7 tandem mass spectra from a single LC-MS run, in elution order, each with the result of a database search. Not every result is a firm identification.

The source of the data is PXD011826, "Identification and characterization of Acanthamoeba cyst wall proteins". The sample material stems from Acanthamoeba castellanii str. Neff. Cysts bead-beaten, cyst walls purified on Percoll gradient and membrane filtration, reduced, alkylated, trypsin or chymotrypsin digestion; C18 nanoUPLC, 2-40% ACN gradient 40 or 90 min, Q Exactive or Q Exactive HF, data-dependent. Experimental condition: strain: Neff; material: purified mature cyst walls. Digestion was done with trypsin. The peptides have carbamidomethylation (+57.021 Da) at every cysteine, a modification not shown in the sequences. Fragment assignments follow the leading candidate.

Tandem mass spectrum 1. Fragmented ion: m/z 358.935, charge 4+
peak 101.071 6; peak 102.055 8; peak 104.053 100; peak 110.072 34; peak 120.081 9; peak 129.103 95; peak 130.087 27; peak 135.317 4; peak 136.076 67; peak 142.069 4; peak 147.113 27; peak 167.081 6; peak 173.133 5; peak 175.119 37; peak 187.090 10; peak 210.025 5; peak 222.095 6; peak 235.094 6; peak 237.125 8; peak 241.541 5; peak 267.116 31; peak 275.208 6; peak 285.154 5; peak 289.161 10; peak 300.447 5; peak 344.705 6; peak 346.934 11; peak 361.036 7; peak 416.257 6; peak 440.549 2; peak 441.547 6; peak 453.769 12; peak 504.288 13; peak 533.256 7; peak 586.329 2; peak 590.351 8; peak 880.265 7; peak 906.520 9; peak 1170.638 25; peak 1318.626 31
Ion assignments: y1 +K (147.11) | y2 +K (275.21) | y5 +DSI (590.35) | y8 +STK (906.52) | y8++ (453.77) | y9++ +T (504.29) | y10 +Y (1170.64) | y1-H2O (129.10) | y1-NH3 (130.09) | a2 (235.09) | Imm-M (104.05) | Imm-Y (136.08)
Call: MMYTSTKDSIKK 95%
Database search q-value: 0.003

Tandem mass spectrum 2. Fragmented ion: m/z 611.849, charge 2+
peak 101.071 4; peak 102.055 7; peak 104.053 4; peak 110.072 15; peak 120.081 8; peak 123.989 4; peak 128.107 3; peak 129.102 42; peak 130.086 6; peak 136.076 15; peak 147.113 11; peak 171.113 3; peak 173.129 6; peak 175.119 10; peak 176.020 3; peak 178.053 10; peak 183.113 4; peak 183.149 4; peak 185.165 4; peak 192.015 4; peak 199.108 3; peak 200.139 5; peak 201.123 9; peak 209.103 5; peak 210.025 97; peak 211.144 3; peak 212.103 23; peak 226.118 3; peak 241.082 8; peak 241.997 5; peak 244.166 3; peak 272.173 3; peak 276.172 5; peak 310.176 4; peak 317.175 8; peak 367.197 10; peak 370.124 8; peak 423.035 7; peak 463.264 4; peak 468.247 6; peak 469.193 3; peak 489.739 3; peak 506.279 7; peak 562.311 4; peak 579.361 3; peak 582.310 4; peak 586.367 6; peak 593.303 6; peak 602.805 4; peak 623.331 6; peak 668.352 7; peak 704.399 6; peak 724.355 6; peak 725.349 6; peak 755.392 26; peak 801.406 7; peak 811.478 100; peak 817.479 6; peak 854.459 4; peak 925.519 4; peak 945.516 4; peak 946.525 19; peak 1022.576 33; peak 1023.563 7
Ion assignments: y1 +R (175.12) | y6 (586.37) | y8 +PQ (811.48) | y9 +N (925.52) | y9++ (463.26) | y10 +P (1022.58) | y11++ +T (562.31) | b2 +VT (201.12) | b2-H2O (183.11) | a2 (173.13) | Imm-Q (101.07)
Call: VTPNPQGLGIAR 90%
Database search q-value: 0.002

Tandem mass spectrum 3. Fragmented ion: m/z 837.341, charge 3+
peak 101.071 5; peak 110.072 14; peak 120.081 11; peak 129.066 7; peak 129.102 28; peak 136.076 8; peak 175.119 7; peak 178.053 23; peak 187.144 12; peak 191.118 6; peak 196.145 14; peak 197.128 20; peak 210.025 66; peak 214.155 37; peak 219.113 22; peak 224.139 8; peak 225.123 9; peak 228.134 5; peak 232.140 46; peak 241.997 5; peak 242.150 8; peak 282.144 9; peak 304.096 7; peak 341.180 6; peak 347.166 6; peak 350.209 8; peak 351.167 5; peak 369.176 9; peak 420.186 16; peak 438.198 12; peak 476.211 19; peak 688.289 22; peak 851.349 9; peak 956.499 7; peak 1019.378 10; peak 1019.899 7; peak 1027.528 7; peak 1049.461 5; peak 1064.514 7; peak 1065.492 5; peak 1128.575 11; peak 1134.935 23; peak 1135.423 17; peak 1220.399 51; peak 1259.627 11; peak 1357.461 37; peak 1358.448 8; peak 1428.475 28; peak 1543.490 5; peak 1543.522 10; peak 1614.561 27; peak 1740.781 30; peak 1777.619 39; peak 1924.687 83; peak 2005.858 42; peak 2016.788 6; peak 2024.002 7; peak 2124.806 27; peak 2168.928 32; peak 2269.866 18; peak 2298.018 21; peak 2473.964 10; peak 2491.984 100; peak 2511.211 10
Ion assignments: no assignments
Call: no reliable match

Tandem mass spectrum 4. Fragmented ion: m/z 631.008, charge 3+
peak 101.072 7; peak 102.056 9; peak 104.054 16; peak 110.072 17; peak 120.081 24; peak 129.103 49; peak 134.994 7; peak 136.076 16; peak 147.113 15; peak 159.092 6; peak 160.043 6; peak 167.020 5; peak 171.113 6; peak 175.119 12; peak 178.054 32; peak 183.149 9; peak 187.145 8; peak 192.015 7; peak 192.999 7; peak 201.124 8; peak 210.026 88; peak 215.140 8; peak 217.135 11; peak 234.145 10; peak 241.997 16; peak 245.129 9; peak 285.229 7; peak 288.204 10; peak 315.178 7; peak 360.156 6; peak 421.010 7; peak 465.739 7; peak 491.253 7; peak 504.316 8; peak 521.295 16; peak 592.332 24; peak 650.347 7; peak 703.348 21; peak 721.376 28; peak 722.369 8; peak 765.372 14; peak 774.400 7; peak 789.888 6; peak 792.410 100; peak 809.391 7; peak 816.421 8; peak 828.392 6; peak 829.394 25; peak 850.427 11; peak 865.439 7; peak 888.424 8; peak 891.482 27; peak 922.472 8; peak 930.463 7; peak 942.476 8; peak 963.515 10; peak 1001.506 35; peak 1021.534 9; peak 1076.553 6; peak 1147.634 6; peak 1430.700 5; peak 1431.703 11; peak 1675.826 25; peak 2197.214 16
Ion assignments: no assignments
Call: no confident match

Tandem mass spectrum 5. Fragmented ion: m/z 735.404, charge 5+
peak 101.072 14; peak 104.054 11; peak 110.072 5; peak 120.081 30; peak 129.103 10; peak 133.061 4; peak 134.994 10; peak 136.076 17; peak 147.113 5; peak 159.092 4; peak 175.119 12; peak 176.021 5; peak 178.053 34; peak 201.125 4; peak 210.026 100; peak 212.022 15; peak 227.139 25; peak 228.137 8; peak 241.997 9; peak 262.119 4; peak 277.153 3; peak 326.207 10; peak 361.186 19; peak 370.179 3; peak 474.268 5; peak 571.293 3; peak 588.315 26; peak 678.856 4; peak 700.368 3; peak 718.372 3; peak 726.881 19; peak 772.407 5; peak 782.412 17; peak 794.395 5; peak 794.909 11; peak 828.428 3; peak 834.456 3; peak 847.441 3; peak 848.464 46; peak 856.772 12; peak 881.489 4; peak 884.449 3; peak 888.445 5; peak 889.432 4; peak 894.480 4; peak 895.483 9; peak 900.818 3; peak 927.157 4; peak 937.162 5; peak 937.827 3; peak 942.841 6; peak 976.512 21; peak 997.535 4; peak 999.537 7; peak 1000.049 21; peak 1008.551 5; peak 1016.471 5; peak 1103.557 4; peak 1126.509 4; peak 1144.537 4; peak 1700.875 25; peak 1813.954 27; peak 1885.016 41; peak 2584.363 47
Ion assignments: y1 +R (175.12) | y3 +GE (361.19) | y4 +I (474.27) | y5 +N (588.32) | y7 +IF (848.46) | y8 +Q (976.51) | b8 (782.41) | b9 +L (895.48) | b15++ (794.40) | b16 +I (1700.88) | b17 +L (1813.95) | b18 +A (1885.02) | b19++ +L (999.54) | b24 (2584.36) | y5-NH3 (571.29) | FN internal (262.12) | Imm-Q (101.07) | Imm-M (104.05) | Imm-H (110.07) | Imm-F (120.08)
Call: RPIAADSALMNPVHNILALKDTQNLQIFNIGER 90%
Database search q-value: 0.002

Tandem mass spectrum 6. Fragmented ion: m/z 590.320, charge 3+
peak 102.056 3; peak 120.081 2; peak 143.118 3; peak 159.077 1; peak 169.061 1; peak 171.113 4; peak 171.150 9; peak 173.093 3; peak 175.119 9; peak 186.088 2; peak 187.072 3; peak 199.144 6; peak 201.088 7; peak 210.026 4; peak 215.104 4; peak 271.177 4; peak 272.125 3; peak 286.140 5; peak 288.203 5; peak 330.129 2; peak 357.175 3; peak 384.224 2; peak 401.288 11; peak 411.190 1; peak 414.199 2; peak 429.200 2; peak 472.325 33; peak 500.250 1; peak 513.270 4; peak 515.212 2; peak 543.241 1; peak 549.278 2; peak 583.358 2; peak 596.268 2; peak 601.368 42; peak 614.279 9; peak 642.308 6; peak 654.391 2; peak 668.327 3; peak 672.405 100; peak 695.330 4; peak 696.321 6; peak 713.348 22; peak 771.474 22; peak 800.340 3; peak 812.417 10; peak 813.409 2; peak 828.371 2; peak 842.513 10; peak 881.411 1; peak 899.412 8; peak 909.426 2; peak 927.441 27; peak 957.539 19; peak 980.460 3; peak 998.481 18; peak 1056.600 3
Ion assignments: no assignments
Call: none found

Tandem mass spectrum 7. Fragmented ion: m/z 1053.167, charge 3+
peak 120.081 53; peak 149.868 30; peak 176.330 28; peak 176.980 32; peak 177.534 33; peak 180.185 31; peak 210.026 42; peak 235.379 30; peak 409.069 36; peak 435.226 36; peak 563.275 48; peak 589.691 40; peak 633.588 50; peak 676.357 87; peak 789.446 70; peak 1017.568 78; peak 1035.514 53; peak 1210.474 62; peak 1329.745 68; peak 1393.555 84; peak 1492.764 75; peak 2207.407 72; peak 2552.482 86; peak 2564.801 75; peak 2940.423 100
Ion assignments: no assignments
Call: not identified